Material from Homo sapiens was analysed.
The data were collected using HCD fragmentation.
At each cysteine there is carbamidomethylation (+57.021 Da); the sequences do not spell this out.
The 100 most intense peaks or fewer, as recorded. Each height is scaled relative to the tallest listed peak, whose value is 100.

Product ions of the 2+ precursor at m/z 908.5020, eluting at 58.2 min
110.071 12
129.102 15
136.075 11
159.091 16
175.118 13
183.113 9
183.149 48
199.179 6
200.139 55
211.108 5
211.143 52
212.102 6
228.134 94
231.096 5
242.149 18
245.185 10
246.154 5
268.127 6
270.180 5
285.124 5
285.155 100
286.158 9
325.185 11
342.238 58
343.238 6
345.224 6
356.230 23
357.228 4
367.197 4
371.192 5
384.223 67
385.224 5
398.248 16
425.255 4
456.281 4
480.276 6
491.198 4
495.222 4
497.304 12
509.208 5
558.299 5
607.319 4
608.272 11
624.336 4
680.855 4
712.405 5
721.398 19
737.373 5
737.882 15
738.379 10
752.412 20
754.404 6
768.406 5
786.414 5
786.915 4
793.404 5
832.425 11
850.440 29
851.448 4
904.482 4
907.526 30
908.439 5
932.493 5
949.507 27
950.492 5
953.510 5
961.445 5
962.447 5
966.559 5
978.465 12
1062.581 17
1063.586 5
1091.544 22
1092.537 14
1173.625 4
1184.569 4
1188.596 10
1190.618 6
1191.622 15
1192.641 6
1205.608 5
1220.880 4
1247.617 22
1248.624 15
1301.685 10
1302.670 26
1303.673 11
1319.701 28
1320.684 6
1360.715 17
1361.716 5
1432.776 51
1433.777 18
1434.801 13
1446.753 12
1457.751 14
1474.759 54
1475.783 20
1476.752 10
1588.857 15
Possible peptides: {"NLGVIQELVEHGANPLL": "99%"}
Calculated monoisotopic mass: 1814.9890 Da
Backbone bonds with an ion: 12 of 16
Organism: Homo sapiens
Order not shown by the fragments: N1-L2, H11-A13
Fragment assignments:
285.155 → b3
228.134 → b2
384.223 → b4
342.238 → y3
200.139 → a2
1474.759 → b14
211.143 → internal PL
1432.776 → y13
183.149 → internal PL-CO
850.440 → y8
1319.701 → y12
949.507 → y9
1302.670 → y12-NH3
356.230 → a4
721.398 → y7
242.149 → internal IQ
1433.777 → y13 13C
1062.581 → y10
1360.715 → b13
1588.857 → y15
737.882 → b14++
1191.622 → y11
1457.751 → b14-NH3
110.071 → imm H
497.304 → b5
832.425 → y8-H2O
1303.673 → y12-NH3 13C
325.185 → internal NPL
1301.685 → y12-H2O
245.185 → y2
738.379 → b14++ 13C
286.158 → b3 13C
212.102 → internal NP
754.404 → b7
480.276 → b5-NH3
268.127 → b3-NH3
737.373 → b7-NH3
786.414 → b15++
1361.716 → b13 13C
211.108 → b2-NH3
1063.586 → y10 13C
932.493 → y9-NH3
385.224 → b4 13C
270.180 → internal LGV
371.192 → internal IQE
966.559 → b9
680.855 → b13++
1173.625 → y11-H2O
367.197 → b4-NH3
786.915 → b15++ 13C
851.448 → y8 13C
456.281 → y4